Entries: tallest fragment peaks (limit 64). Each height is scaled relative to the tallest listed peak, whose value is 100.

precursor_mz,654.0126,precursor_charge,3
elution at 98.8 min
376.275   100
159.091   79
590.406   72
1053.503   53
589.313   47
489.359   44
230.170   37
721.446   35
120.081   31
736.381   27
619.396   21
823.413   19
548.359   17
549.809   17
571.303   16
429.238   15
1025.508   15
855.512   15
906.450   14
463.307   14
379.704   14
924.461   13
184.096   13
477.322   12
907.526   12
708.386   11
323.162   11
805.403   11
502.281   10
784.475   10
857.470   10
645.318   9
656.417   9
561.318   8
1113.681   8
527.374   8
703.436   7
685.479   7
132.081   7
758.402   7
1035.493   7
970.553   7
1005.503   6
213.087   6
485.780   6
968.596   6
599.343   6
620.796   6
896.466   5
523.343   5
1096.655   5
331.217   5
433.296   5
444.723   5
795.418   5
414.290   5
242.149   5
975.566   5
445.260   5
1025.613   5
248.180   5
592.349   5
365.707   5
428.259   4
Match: (tmt)-TGGGSFSTEWMTLK(tmt)
P(correct): 0.99
Could also be: n/a
Modified residues: a TMT 6/10/11-plex tag on the N-terminus and a TMT 6/10/11-plex tag on K14; Molecular formula: C82[13C]8H140N18[15N]2O26S; Monoisotopic mass: 1959.0177 Da; Intensity explained: 68%; Bond coverage: 12 of 13; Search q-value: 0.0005; Protein: Replication protein A 70 kDa DNA-binding subunit (RPA1, Q24492); Position in protein: 416-429; Neutral mass: 1959.016 Da; Order not shown by the fragments: none
Marked peaks: 120.081 (Imm-F) | 159.091 (Imm-W) | 230.170 (intact tag) | 331.217 (b1) | 376.275 (y1) | 445.260 (b3) | 489.359 (y2) | 502.281 (b4) | 561.318 (a5) | 571.303 (b5-H2O) | 589.313 (b5) | 590.406 (y3) | 703.436 (y4-H2O) | 708.386 (a6) | 721.446 (y4) | 736.381 (b6) | 795.418 (a7) | 805.403 (b7-H2O) | 823.413 (b7) | 896.466 (a8) | 906.450 (b8-H2O) | 907.526 (y5) | 924.461 (b8) | 1025.508 (a9) | 1035.493 (b9-H2O) | 1053.503 (b9)

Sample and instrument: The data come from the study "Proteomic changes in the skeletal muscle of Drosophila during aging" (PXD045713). The sample was prepared from Drosophila melanogaster. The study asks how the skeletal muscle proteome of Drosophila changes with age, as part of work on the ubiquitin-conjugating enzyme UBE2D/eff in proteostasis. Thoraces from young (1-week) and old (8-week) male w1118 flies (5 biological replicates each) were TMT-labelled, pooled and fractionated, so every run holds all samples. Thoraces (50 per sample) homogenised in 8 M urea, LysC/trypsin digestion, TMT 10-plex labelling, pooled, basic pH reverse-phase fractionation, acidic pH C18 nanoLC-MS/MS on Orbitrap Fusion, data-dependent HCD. Recorded for this sample: run type: fraction series; strain: w1118; material: thorax (skeletal muscle), male; mixed conditions: age 1 week and 8 weeks; fraction: 2. The protease here was trypsin. Instrument: Orbitrap Fusion, HCD.